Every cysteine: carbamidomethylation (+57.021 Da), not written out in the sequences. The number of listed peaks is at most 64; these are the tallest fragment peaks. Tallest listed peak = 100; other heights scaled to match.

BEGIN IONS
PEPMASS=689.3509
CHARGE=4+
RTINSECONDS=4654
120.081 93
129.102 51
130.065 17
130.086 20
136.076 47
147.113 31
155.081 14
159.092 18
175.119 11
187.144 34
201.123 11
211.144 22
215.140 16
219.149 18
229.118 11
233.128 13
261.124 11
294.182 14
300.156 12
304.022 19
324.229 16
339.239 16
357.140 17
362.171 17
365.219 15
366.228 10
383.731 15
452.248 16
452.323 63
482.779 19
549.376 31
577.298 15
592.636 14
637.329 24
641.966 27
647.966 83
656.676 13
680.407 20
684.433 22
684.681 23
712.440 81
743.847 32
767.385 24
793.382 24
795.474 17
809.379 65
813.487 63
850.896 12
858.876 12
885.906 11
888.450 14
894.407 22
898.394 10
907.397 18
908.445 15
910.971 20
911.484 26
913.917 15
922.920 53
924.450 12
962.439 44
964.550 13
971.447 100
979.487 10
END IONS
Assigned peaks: 147.113 is y(1), 294.182 is y(2), 365.219 is y(3), 452.248 is y(4), 637.329 is y(6), 809.379 is y(8), 908.445 is y(9), 979.487 is y(10), 743.847 is y(15) 2+, 793.382 is y(16) 2+, 850.896 is y(17) 2+, 894.407 is y(18) 2+, 922.920 is y(19) 2+, 971.447 is y(20) 2+, 339.239 is b(3), 452.323 is b(4), 549.376 is b(5), 712.440 is b(6), 813.487 is b(7), 888.450 is b(17) 2+, 129.102 is y(1)-H2O, 130.086 is y(1)-NH3, 885.906 is y(18)-NH3 2+, 913.917 is y(19)-H2O 2+, 795.474 is b(7)-H2O, 155.081 is PG internal, 211.144 is PL internal, 233.128 is PY-CO internal, 261.124 is PY internal, 324.229 is PLL internal, 357.140 is PGSD internal, 362.171 is PYT internal, 120.081 is imm. F, 136.076 is imm. Y
Putative peptide: KPLLPYTPGSDVAGVIEAVGDNASAFK + a potassium ion in place of a proton (+37.956 Da) (site open)
Assignment confidence: probable
Other contenders: n/a
Species: Homo sapiens; Measured neutral mass: 2753.374 Da

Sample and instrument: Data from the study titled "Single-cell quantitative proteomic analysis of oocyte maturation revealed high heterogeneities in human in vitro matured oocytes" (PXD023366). The material is from Homo sapiens. Single-cell label-free proteomics compared human oocytes at the germinal vesicle (immature) stage with metaphase II oocytes matured in vitro or in vivo, to describe protein changes during maturation and heterogeneity of in vitro matured oocytes. Several oocytes were often taken from the same donor. The sample: material: oocyte (single cell); time: metaphase II; treatment: in vivo maturation. Protein digestion was performed with trypsin. The fragmentation method was HCD, and the measurements were made on Q Exactive HF.